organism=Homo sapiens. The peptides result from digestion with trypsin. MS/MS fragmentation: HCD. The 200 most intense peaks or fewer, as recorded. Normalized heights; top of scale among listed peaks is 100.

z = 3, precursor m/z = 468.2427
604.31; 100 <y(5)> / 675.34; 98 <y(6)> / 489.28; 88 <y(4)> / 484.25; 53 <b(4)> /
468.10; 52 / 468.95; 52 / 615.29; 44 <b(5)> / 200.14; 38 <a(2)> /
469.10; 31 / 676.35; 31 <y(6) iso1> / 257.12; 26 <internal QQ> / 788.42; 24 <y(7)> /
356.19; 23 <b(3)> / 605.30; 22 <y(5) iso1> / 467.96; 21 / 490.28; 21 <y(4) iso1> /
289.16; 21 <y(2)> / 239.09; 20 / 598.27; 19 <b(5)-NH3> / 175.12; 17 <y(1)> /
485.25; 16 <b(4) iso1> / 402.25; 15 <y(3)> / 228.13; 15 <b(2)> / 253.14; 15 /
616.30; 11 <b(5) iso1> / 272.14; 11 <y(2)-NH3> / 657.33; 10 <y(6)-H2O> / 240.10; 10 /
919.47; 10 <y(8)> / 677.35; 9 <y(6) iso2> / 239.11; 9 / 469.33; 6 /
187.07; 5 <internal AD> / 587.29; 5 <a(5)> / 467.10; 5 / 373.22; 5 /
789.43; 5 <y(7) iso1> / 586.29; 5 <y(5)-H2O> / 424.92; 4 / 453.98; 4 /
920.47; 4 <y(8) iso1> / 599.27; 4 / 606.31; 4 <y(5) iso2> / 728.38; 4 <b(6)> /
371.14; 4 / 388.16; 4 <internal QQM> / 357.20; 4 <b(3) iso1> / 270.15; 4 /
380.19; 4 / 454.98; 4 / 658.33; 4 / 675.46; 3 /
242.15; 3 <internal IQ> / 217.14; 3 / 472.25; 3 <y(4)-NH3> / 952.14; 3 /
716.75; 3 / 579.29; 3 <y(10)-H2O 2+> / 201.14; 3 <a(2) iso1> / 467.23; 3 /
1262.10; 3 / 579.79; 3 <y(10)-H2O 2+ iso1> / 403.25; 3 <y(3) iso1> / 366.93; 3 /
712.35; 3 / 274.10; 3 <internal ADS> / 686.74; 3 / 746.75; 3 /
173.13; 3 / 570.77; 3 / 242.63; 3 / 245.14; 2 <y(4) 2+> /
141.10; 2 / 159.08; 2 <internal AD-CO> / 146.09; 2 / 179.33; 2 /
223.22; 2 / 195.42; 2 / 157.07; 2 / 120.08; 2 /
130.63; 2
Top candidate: NIQQMLADSINR
Certainty: almost certain
Could also be: none
Modifications: none; Share of listed intensity explained: 72%; Precursor neutral mass: 1401.706 Da; Residues whose order the peaks leave open: N1-I2